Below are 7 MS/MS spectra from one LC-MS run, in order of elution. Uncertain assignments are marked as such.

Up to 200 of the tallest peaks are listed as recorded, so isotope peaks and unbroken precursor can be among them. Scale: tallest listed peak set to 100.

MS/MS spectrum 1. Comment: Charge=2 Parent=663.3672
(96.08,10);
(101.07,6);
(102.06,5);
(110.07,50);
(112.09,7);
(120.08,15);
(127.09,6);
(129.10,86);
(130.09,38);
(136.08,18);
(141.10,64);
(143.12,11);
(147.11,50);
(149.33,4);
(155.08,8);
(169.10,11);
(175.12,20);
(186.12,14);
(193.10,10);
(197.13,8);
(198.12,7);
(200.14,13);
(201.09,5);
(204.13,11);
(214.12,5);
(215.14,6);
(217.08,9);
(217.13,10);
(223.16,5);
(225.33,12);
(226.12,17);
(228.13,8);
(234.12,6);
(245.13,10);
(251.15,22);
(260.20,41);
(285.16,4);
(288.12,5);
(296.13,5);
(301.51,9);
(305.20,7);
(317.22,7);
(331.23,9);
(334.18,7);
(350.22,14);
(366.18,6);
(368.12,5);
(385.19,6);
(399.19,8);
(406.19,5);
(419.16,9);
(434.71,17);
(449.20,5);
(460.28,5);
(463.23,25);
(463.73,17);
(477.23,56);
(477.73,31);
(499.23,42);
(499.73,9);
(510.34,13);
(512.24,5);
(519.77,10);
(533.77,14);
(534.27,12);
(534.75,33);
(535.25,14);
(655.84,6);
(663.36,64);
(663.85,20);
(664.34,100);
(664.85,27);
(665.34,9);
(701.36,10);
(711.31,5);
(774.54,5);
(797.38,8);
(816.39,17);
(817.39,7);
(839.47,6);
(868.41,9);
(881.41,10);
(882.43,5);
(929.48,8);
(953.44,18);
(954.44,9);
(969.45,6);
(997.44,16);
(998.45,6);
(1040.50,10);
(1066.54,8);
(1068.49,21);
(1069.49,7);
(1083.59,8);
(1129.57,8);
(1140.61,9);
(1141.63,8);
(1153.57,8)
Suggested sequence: K[Carbamidomethyl]GPFVDDHLIK, probability 70%; else [Carbamidomethyl]-KGPFVDDHLIK, probability 20%
These differ only in where the modification sits.
Taxon: Streptomyces peucetius
Labelled peaks (first sequence): {"147.11": "y1", "260.20": "y2", "510.34": "y4", "839.47": "y7", "1083.59": "y9", "1140.61": "y10", "701.36": "b6", "816.39": "b7", "953.44": "b8", "477.23": "b8++", "1066.54": "b9", "533.77": "b9++", "129.10": "y1-H2O", "130.09": "y1-NH3", "226.12": "b2-NH3", "285.16": "b5-NH3++", "663.36": "precursor++", "366.18": "DHL internal", "711.31": "PFVDDH internal", "110.07": "imm H", "120.08": "imm F", "477.73": "b8++ iso1", "534.27": "b9++ iso1", "817.39": "b7 iso1", "954.44": "b8 iso1"}

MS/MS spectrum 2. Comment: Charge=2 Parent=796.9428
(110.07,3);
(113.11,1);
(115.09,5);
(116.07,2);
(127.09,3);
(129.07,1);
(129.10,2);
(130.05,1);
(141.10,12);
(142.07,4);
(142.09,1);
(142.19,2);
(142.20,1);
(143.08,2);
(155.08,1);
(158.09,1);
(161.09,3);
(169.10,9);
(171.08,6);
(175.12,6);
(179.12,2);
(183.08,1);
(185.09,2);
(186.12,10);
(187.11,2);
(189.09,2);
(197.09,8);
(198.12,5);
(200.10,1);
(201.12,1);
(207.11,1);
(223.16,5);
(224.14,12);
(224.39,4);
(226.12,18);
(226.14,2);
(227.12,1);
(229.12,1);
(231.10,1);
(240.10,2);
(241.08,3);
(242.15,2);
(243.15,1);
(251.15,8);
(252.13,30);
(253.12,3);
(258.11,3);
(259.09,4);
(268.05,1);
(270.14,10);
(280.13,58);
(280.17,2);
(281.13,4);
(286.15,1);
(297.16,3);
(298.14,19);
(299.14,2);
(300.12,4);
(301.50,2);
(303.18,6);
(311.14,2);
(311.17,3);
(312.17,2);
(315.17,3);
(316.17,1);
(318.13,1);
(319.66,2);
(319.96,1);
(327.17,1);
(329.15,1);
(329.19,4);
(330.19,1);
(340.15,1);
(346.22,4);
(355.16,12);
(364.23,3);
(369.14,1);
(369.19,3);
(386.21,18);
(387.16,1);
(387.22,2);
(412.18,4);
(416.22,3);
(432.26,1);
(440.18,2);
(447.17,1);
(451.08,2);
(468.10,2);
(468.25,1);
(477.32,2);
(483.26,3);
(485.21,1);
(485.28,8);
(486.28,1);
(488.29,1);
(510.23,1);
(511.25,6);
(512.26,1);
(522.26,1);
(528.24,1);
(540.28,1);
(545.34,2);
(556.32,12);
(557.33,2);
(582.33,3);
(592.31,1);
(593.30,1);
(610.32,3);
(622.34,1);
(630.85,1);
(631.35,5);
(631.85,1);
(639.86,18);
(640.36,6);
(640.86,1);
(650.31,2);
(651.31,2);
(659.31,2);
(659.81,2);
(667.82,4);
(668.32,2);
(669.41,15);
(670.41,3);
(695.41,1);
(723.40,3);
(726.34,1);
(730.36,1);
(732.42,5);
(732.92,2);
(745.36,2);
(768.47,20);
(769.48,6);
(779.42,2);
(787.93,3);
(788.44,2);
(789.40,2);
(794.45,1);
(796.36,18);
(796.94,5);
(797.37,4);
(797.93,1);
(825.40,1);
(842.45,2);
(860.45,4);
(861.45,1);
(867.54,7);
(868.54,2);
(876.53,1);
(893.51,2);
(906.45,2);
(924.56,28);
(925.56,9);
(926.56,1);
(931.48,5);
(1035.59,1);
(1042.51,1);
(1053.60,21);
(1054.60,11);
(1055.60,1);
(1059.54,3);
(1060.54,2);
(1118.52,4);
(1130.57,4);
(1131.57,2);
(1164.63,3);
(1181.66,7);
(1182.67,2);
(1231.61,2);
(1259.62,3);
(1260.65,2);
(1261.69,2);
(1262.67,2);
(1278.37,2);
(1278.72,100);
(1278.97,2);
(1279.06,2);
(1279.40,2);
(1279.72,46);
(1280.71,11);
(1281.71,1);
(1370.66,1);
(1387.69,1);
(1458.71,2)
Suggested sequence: EK[Carbamidomethyl]PQEGVVLAVGPGR, probability 50%; else [Carbamidomethyl]-EKPQEGVVLAVGPGR, probability 20%; else other, probability 30%
These differ only in where the modification sits.
Labelled peaks (first sequence): {"175.12": "y1", "329.19": "y3", "386.21": "y4", "485.28": "y5", "556.32": "y6", "669.41": "y7", "768.47": "y8", "867.54": "y9", "924.56": "y10", "1053.60": "y11", "1181.66": "y12", "1278.72": "y13", "639.86": "y13++", "732.42": "y14++", "315.17": "b2", "540.28": "b4", "726.34": "b6", "825.40": "b7", "158.09": "y1-NH3", "312.17": "y3-NH3", "369.19": "y4-NH3", "468.25": "y5-NH3", "1035.59": "y11-H2O", "1164.63": "y12-NH3", "582.33": "y12-H2O++", "1261.69": "y13-NH3", "630.85": "y13-H2O++", "631.35": "y13-NH3++", "297.16": "b2-H2O", "298.14": "b2-NH3", "522.26": "b4-H2O", "787.93": "precursor-H2O++", "796.94": "precursor++", "127.09": "GP-CO internal", "155.08": "GP internal", "198.12": "PQ-CO internal", "226.12": "PQ internal", "240.10": "QE-H2O internal", "258.11": "QE internal", "311.17": "VGPG internal", "355.16": "PQE internal", "412.18": "PQEG internal", "511.25": "PQEGV internal", "610.32": "PQEGVV internal", "227.12": "PQ internal iso1", "299.14": "b2-NH3 iso1", "316.17": "b2 iso1", "330.19": "y3 iso1", "387.22": "y4 iso1", "486.28": "y5 iso1", "512.26": "PQEGV internal iso1", "557.33": "y6 iso1", "631.85": "y13-NH3++ iso1", "640.36": "y13++ iso1", "640.86": "y13++ iso2", "670.41": "y7 iso1", "732.92": "y14++ iso1", "769.48": "y8 iso1", "788.44": "precursor-H2O++ iso1", "868.54": "y9 iso1", "925.56": "y10 iso1", "926.56": "y10 iso2", "1054.60": "y11 iso1", "1055.60": "y11 iso2", "1182.67": "y12 iso1"}

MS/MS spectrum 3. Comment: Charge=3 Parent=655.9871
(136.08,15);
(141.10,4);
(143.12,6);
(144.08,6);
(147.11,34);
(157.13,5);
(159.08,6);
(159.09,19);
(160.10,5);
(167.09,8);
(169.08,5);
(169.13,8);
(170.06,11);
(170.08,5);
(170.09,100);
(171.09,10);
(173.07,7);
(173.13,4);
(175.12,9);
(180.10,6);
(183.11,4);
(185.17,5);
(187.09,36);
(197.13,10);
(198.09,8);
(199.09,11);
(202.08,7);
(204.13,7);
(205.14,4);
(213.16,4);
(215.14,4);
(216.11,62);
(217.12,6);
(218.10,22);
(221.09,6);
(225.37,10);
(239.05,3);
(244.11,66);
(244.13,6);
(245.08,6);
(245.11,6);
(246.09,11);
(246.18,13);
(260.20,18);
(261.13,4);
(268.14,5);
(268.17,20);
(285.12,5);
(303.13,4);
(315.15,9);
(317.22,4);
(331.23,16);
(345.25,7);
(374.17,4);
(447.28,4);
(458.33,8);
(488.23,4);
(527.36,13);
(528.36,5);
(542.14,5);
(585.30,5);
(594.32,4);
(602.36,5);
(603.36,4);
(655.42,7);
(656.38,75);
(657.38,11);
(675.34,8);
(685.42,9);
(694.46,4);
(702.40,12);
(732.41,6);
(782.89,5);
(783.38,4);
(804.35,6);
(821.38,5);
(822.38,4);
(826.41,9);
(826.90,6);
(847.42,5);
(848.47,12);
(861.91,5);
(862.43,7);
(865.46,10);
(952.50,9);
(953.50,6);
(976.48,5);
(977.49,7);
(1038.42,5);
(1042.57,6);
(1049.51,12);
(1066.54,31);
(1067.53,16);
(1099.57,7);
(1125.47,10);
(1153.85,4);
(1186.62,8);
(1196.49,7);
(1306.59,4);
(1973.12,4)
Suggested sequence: GWASNTYSGH[Carbamidomethyl]YSAPVALK, probability 70%; else other, probability 30%
Labelled peaks: {"147.11": "y1", "260.20": "y2", "331.23": "y3", "527.36": "y5", "685.42": "y7", "1042.57": "y9", "1186.62": "y11", "675.34": "y12++", "782.89": "y14++", "826.41": "y15++", "244.11": "b2", "315.15": "b3", "585.30": "y11-NH3++", "216.11": "a2", "268.17": "APV internal", "285.12": "SNT-H2O internal", "303.13": "SNT internal", "374.17": "ASNT internal", "136.08": "imm Y", "159.09": "imm W", "160.10": "imm W iso1", "217.12": "a2 iso1", "245.11": "b2 iso1", "528.36": "y5 iso1"}

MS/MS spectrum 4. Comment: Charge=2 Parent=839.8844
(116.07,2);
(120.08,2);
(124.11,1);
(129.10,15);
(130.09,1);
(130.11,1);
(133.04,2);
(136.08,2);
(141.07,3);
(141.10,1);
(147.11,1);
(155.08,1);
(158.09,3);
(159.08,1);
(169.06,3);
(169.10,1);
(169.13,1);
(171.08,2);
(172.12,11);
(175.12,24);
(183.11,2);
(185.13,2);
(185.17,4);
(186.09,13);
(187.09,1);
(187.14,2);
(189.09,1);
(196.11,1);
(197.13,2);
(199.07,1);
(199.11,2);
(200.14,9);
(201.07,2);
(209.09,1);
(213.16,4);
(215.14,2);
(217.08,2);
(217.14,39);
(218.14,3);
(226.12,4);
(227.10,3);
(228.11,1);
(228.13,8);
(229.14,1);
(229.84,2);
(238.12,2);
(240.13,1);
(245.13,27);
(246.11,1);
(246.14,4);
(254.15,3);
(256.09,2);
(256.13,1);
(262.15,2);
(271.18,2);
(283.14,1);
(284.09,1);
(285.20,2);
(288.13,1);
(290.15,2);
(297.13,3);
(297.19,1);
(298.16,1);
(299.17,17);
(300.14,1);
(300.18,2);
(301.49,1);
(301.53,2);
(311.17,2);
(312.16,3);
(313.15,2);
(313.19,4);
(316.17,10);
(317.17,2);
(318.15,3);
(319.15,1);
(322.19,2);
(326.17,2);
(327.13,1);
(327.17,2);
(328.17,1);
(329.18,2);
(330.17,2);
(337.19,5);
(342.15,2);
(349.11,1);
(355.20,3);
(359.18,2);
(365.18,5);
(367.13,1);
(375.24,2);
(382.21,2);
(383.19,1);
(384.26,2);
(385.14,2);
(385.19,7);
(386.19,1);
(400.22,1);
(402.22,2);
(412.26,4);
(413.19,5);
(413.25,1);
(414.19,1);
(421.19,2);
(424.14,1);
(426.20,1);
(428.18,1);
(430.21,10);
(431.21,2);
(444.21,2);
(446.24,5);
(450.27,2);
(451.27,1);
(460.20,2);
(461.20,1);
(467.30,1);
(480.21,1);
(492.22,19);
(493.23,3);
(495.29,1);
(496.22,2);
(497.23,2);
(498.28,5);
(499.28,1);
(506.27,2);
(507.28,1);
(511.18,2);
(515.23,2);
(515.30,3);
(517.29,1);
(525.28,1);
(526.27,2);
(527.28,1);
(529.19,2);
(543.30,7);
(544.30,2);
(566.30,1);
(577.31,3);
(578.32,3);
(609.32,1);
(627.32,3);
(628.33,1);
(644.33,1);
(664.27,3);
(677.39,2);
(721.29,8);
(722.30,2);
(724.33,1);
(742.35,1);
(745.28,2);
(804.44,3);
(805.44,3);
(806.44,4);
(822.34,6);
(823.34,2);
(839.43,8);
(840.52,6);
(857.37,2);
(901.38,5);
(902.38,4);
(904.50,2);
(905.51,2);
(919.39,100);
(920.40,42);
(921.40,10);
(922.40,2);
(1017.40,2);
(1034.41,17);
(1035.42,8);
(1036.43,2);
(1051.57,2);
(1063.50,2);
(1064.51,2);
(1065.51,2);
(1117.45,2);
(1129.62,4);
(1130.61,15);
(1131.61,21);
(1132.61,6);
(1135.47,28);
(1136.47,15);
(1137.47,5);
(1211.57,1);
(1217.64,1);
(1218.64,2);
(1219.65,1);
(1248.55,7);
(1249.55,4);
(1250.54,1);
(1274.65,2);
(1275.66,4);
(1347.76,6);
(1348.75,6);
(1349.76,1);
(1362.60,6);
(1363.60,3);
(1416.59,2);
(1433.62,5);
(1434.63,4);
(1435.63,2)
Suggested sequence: MLANLTDPTGGDAMDR isolated at M+1, probability 99%
Elemental formula: C67H112N20O26S2
Calculated mass: 1676.7498 Da
Explained intensity: 59%
Taxon: Streptomyces peucetius
Labelled peaks: {"175.12": "y1", "290.15": "y2", "492.22": "y4", "664.27": "y6", "721.29": "y7", "822.34": "y8", "919.39": "y9", "460.20": "y9++", "1135.47": "y11", "1248.55": "y12", "1362.60": "y13", "1433.62": "y14", "245.13": "b2", "316.17": "b3", "430.21": "b4", "543.30": "b5", "158.09": "y1-NH3", "901.38": "y9-H2O", "1017.40": "y10-NH3", "1117.45": "y11-H2O", "298.16": "b3-H2O", "413.19": "b4-NH3", "526.27": "b5-NH3", "627.32": "b6-NH3", "742.35": "b7-NH3", "217.14": "a2", "402.22": "a4", "515.30": "a5", "141.07": "TG-H2O internal", "159.08": "TG internal", "185.13": "LA internal", "186.09": "AN internal", "187.14": "LT-CO internal", "189.09": "TD-CO internal", "197.13": "LT-H2O internal", "199.07": "TD-H2O internal", "199.11": "PT internal", "200.14": "NL-CO internal", "215.14": "LT internal", "217.08": "TD internal", "228.13": "NL internal", "238.12": "PTG-H2O internal", "256.13": "PTG internal", "299.17": "LAN internal", "311.17": "NLT-H2O internal", "329.18": "NLT internal", "400.22": "ANLT internal", "412.26": "LANL internal", "428.18": "PTGGD internal", "444.21": "NLTD internal", "187.09": "AN internal iso1", "218.14": "a2 iso1", "229.14": "NL internal iso1", "246.14": "b2 iso1", "300.18": "LAN internal iso1", "317.17": "b3 iso1", "414.19": "b4-NH3 iso1", "493.23": "y4 iso1", "544.30": "b5 iso1", "628.33": "b6-NH3 iso1", "722.30": "y7 iso1", "823.34": "y8 iso1", "920.40": "y9 iso1", "921.40": "y9 iso2", "922.40": "y9 iso3", "1136.47": "y11 iso1", "1137.47": "y11 iso2", "1363.60": "y13 iso1", "1434.63": "y14 iso1", "1435.63": "y14 iso2"}

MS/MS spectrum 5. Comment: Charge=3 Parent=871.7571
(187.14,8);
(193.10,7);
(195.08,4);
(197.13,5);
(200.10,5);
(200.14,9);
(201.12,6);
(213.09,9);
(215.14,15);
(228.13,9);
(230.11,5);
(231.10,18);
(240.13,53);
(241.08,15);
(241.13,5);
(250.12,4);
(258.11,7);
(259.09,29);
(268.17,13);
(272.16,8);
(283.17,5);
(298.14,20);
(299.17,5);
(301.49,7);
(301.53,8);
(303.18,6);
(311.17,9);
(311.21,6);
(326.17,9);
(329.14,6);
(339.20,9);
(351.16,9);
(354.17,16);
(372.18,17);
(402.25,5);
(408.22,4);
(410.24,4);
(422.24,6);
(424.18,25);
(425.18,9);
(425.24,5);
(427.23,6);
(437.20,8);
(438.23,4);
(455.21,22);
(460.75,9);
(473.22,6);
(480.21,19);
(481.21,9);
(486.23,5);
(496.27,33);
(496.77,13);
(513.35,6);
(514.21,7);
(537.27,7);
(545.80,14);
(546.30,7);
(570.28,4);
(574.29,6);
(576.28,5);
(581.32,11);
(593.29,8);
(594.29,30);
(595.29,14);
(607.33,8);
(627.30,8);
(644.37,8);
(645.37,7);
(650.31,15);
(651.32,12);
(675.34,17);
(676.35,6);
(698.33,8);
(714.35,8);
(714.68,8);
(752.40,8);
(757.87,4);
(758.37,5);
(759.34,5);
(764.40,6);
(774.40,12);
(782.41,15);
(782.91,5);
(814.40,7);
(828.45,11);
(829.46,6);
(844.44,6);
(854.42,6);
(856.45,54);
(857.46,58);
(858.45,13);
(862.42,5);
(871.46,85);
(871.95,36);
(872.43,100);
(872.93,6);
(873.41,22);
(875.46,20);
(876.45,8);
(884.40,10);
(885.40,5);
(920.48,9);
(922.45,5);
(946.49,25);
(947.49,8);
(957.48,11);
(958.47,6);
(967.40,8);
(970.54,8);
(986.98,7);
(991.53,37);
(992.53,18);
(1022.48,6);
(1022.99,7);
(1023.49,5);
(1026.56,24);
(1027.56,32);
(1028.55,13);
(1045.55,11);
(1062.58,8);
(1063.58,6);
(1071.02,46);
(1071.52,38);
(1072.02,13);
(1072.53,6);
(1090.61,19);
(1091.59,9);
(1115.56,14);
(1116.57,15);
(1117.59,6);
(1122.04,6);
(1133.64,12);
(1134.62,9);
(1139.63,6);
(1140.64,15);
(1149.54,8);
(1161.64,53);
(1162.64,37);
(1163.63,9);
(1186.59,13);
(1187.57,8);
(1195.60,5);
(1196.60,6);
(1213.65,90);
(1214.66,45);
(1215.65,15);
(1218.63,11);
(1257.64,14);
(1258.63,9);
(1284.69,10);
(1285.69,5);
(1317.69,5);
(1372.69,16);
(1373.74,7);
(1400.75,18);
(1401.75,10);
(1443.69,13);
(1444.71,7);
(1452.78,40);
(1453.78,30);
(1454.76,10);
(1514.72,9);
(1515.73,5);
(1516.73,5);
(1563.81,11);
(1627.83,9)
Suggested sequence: EELTPAESELAADAAGTEGEERPIK, probability 99%
Elemental formula: C109H177N29O45
Calculated mass: 2612.2453 Da
Explained intensity: 19%
Labelled peaks: {"513.35": "y4", "828.45": "y7", "957.48": "y8", "1115.56": "y10", "1186.59": "y11", "1257.64": "y12", "1372.69": "y13", "1443.69": "y14", "1514.72": "y15", "757.87": "y15++", "1627.83": "y16", "814.40": "y16++", "922.45": "y18++", "986.98": "y19++", "1022.48": "y20++", "1071.02": "y21++", "259.09": "b2", "372.18": "b3", "473.22": "b4", "570.28": "b5", "241.08": "b2-H2O", "354.17": "b3-H2O", "455.21": "b4-H2O", "231.10": "a2", "758.37": "y15++ iso1", "829.46": "y7 iso1", "1022.99": "y20++ iso1", "1023.49": "y20++ iso2", "1071.52": "y21++ iso1", "1072.02": "y21++ iso2", "1072.53": "y21++ iso3", "1116.57": "y10 iso1", "1258.63": "y12 iso1", "1515.73": "y15 iso1", "1516.73": "y15 iso2"}

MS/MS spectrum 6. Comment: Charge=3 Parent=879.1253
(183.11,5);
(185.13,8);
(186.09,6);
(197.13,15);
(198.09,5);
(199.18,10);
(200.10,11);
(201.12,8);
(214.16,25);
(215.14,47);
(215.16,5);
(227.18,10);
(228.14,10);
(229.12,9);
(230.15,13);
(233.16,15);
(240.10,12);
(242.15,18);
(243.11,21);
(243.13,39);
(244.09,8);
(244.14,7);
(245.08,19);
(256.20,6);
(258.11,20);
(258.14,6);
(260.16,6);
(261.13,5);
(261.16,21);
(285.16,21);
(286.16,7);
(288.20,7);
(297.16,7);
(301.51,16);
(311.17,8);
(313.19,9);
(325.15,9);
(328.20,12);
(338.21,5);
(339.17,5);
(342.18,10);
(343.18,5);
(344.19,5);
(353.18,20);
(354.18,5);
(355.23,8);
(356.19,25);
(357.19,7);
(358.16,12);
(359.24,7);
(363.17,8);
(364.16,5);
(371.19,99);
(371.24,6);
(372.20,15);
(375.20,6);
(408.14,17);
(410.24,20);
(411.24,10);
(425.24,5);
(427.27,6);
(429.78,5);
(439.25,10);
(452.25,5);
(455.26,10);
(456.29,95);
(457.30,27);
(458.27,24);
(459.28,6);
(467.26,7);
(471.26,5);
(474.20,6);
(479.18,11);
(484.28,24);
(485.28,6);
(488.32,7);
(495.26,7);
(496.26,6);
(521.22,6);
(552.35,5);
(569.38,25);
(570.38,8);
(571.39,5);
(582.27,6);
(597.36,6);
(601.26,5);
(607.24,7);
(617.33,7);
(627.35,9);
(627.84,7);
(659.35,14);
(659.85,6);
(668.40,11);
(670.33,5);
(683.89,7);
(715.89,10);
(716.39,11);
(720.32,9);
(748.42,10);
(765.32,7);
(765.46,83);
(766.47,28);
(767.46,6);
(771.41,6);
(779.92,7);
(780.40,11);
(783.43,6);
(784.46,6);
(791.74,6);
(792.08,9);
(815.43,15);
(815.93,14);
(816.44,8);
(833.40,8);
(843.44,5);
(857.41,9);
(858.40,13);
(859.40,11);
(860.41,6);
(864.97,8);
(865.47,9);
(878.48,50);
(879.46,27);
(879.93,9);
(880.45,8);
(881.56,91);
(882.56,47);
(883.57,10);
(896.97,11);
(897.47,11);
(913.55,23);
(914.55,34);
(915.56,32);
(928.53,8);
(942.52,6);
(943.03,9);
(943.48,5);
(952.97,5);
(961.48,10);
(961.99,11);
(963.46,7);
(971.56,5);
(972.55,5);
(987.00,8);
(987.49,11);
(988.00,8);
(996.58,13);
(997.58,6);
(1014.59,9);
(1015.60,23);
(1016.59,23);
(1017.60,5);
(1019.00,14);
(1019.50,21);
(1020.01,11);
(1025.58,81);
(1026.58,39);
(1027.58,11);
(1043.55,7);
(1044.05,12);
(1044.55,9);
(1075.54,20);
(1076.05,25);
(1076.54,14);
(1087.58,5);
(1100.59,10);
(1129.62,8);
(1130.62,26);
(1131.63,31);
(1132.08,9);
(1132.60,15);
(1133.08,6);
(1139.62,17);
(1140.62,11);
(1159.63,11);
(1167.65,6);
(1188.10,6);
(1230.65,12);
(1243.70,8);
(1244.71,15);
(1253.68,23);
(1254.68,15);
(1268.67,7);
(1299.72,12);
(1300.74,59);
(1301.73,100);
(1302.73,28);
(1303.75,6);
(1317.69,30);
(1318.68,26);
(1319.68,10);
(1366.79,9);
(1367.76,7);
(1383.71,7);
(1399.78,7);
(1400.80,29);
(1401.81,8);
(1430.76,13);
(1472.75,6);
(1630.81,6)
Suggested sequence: LEQLLDEYAQISSM[Oxidation]DPSKLPAIR isolated at M+2, probability 99%
Elemental formula: C115H189N29O39S
Calculated mass: 2632.3418 Da
Explained intensity: 35%
Taxon: Streptomyces peucetius
Labelled peaks: {"288.20": "y2", "359.24": "y3", "456.29": "y4", "569.38": "y5", "881.56": "y8", "996.58": "y9", "1230.65": "y11", "1317.69": "y12", "659.35": "y12++", "1430.76": "y13", "715.89": "y13++", "779.92": "y14++", "815.43": "y15++", "896.97": "y16++", "961.48": "y17++", "1019.00": "y18++", "1132.08": "y20++", "243.13": "b2", "371.19": "b3", "484.28": "b4", "597.36": "b5", "1075.54": "b9", "552.35": "y5-NH3", "1253.68": "y12-CH4SO", "627.35": "y12-CH4SO++", "683.89": "y13-CH4SO++", "771.41": "y14-NH3++", "864.97": "y16-CH4SO++", "952.97": "y17-NH3++", "987.00": "y18-CH4SO++", "353.18": "b3-H2O", "215.14": "a2", "355.23": "QLL internal", "358.16": "LDE internal", "363.17": "YAQ internal", "408.14": "DEY internal", "479.18": "DEYA internal", "244.14": "b2 iso1", "372.20": "b3 iso1", "457.30": "y4 iso1", "485.28": "b4 iso1", "570.38": "y5 iso1", "571.39": "y5 iso2", "659.85": "y12++ iso1", "815.93": "y15++ iso1", "816.44": "y15++ iso2", "865.47": "y16-CH4SO++ iso1", "882.56": "y8 iso1", "883.57": "y8 iso2", "897.47": "y16++ iso1", "961.99": "y17++ iso1", "987.49": "y18-CH4SO++ iso1", "988.00": "y18-CH4SO++ iso2", "997.58": "y9 iso1", "1019.50": "y18++ iso1", "1020.01": "y18++ iso2", "1076.54": "b9 iso1", "1254.68": "y12-CH4SO iso1"}

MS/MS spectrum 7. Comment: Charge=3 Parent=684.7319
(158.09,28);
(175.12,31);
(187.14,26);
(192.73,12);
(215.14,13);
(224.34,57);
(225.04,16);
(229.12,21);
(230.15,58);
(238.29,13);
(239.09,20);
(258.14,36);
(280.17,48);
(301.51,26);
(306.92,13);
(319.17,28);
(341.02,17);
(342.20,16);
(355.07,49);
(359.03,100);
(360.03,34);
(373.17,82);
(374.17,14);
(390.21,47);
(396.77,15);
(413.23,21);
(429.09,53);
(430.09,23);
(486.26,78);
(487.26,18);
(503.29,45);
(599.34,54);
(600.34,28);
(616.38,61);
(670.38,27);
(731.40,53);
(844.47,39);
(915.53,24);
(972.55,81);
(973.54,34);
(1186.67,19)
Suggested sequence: [Carbamidomethyl]-TVDLIAPVTIGALDLIASGR, probability 70%; else other, probability 30%
Labelled peaks: {"175.12": "y1", "319.17": "y3", "390.21": "y4", "503.29": "y5", "616.38": "y6", "731.40": "y7", "915.53": "y9", "972.55": "y10", "1186.67": "y12", "258.14": "b2", "373.17": "b3", "486.26": "b4", "599.34": "b5", "670.38": "b6", "158.09": "y1-NH3", "230.15": "a2", "187.14": "TI-CO internal", "215.14": "TI internal", "229.12": "DL internal", "342.20": "DLI internal", "374.17": "b3 iso1", "487.26": "b4 iso1", "600.34": "b5 iso1", "973.54": "y10 iso1"}

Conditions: The material is from Streptomyces peucetius subsp. caesius. The industrial Streptomyces peucetius strain G001 was engineered with aclarubicin and rhodomycin pathway genes and a dnrS deletion to produce N,N-dimethylated anthracyclines. Label-free quantitative proteomics of the engineered strain MAG304, grown in E1 medium and harvested after 2, 3 or 4 days, was used to check whether the P450 DoxA is abundant enough. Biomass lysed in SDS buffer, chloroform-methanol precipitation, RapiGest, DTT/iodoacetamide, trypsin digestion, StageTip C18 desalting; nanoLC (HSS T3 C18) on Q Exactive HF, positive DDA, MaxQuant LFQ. enzyme=trypsin. Note that the data were acquired on Q Exactive HF with HCD fragmentation.